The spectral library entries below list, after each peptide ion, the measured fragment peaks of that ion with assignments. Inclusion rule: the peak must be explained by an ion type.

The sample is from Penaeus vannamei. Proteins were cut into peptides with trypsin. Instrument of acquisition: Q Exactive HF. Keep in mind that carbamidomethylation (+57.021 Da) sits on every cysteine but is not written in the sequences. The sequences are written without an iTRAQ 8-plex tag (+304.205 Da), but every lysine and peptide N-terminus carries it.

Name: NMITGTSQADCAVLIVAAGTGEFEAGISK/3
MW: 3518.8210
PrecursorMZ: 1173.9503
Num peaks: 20
305.21 25 cleaved tag
347.10 19 internal ADC
419.25 23 b1
451.32 63 y1
538.35 100 y2
550.29 33 b2
663.38 88 b3
708.45 59 y4
764.43 41 b4
779.50 39 y5
908.53 19 y6
922.49 46 b6
1055.60 27 y7
1137.59 26 b8
1208.62 18 b9
1241.66 31 y9
1323.65 29 b10
1399.73 45 y11
1470.77 19 y12
1653.78 18 b13
Probability correct: 99%

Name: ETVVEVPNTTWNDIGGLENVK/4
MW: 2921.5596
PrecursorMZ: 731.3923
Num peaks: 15
102.06 18 imm E
159.09 18 imm W
212.10 17 internal PN
229.12 11 internal VE
313.15 11 internal PNT
434.25 15 b1
451.32 100 y1
535.31 8 b2
550.39 14 y2
634.37 33 b3
664.43 18 y3
733.44 23 b4
793.49 13 y4
862.48 58 b5
961.55 50 b6
Probability correct: 99%

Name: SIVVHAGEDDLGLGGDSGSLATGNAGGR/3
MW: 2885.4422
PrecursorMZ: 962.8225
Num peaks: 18
110.07 90 imm H
175.12 32 y1
420.76 30 b5++
505.33 23 b2
531.26 20 y6
604.40 43 b3
606.83 25 b9++
632.31 25 y7
664.34 100 b10++
703.34 28 y8
703.46 47 b4
720.88 24 b11++
749.39 74 b12++
960.49 19 y11
1047.52 32 y12
1219.57 20 y14
1276.58 50 y15
1446.69 23 y17
Probability correct: 99%

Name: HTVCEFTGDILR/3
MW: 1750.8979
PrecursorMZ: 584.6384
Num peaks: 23
110.07 73 imm H
133.04 23 imm C(cam)
175.12 55 y1
221.64 67 b1++
250.15 27 y4-NH3++
263.16 100 b2-H2O++
272.16 93 b2++
290.08 17 internal CE
312.69 22 b3-H2O++
401.29 54 y3
401.71 19 b4++
414.28 17 a1
442.27 43 b1
466.23 26 b5++
499.29 15 y4-NH3
525.31 21 b2-H2O
543.32 15 b2
573.34 37 y5
642.39 13 b3
674.38 54 y6
821.45 50 y7
950.49 28 y8
1110.52 54 y9
Probability correct: 99%

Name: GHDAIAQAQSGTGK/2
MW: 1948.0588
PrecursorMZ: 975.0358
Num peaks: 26
305.21 22 cleaved tag
362.23 43 b1
451.32 24 y1
471.29 21 a2
499.29 37 b2
508.34 23 y2
609.38 10 y3
614.32 100 b3
666.41 19 y4
685.36 65 b4
753.43 25 y5
770.44 22 a5
798.44 63 b5
864.47 10 y6-NH3
869.48 42 b6
881.49 9 y6
952.53 25 y7
966.02 11 p-H2O++
966.53 18 p-H2O++ 13C
997.53 37 b7
1068.57 17 b8
1080.59 10 y8
1151.63 32 y9
1196.63 18 b9
1335.74 20 y11
1450.78 9 y12
Probability correct: 99%